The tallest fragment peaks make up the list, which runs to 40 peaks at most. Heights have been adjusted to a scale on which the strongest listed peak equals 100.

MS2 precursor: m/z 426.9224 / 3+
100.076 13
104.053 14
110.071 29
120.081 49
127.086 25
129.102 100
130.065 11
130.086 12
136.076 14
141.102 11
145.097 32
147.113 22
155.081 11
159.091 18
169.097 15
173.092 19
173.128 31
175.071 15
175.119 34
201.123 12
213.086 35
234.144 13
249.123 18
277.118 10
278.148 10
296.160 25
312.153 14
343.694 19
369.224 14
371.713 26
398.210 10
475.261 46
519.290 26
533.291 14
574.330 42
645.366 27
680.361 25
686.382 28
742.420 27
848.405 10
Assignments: 175.119 y_1+ +R, 475.261 y_4+ +SNV, 574.330 y_5+ +V, 645.366 y_6+ +A, 742.420 y_7+ +P, 371.713 y_7++, 519.290 y_10++ +PPT, 278.148 int PPT-H2O, 296.160 int PPT
Candidate: IKPPTPAVSNVR
How sure: 0.99
Modified residues: none
Elemental formula: C57H99N17O16
Precursor error: -0.2 ppm
Bond coverage: 6 of 11
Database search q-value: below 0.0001
From protein: Structural maintenance of chromosomes flexible hinge domain-containing protein 1 (SMCHD1, A6NHR9)
Species: Homo sapiens
Order taken from the database: I1-K2, P3-T5, S9-V11

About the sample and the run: The study's record names Homo sapiens and Mus musculus. The digesting enzyme was trypsin. These spectra were measured on Q Exactive.